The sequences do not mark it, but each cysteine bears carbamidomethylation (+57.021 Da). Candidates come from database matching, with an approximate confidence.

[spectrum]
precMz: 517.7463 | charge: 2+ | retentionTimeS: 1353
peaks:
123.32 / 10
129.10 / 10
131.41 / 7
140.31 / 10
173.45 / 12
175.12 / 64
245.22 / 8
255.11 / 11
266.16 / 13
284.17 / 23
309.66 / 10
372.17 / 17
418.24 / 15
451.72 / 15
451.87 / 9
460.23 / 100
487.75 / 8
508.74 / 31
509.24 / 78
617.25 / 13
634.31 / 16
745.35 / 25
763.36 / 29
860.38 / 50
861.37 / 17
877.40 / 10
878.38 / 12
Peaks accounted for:
y1: 175.12
y3: 418.24
y5: 634.31
y6: 763.36
y7^2: 460.23
b5: 617.25
b6: 745.35
b7: 860.38
y7-NH3^2: 451.72
b2-NH3: 255.11
p-H2O^2: 508.74
p-NH3^2: 509.24
Suggested sequence: DRESEKDR
Reliability: 99%
Lower-ranked matches: none close
PTMs: none
Calculated monoisotopic mass: 1033.4789 Da
Precursor error: -0.8 ppm
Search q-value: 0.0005
Source protein: Pre-mRNA-processing factor 40 homolog A (PRPF40A, O75400)
Residues: 900-907
Protein's organism: Homo sapiens
Observed mass: 1033.478 Da

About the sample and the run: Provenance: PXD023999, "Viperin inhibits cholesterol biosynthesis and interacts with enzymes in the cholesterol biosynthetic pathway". In terms of species, the sample is from Homo sapiens. Sample details: strain: HEK293T; material: cells; genotype: 3x-FLAG empty vector; treatment: anti-FLAG pull-down; extract: anti-FLAG immunoprecipitation. Protein digestion was performed with trypsin. MS2 spectra: HCD, acquired on Orbitrap Fusion.